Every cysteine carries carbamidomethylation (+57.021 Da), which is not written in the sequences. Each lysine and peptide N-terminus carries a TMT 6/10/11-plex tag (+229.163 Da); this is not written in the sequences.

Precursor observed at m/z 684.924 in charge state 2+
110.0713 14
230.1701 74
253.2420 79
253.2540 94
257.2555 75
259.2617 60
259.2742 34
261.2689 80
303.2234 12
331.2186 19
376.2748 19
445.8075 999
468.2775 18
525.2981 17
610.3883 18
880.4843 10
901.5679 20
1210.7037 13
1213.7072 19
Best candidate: THGINQLK, probable, 90%
Modifications: only the fixed ones
Formula: C55[13C]8H107N15[15N]2O16
Explained intensity: 12%
Bond coverage: 5 of 7
Protein's organism: Mytilus galloprovincialis
Neutral mass: 1367.833 Da
Residues whose order the peaks leave open: I4-Q6
Annotated peaks:
* 376.2748 = y1+
* 901.5679 = y6+
* 331.2186 = b1+
* 468.2775 = b2+
* 525.2981 = b3+
* 880.4843 = b6+
* 303.2234 = a1+
* 110.0713 = immonium H
* 230.1701 = intact tag

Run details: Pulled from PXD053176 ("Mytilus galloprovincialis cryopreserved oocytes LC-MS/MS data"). Organism of origin: Mytilus galloprovincialis. Peptides were produced with trypsin as the protease. Spectra from LTQ Orbitrap Elite.